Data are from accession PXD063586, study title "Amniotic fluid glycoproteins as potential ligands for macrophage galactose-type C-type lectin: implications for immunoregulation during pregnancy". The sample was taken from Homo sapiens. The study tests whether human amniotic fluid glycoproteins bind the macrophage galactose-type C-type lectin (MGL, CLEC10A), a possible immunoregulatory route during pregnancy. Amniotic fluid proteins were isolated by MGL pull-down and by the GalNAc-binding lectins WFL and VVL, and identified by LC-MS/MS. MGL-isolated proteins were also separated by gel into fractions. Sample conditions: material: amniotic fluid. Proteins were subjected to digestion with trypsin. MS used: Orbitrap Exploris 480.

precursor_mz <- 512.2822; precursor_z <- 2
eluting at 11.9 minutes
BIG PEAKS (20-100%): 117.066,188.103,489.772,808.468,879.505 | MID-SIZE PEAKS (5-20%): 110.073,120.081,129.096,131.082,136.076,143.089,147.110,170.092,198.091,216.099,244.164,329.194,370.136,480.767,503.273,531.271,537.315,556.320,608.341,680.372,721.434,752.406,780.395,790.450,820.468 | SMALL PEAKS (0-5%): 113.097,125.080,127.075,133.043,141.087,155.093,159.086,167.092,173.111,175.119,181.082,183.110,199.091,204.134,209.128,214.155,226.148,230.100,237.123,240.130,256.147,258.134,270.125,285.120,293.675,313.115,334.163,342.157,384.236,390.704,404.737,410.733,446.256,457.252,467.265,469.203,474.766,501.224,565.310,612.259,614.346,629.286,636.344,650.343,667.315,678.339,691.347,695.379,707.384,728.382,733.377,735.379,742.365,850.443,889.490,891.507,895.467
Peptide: no confident match
Neutral mass: 1022.550 Da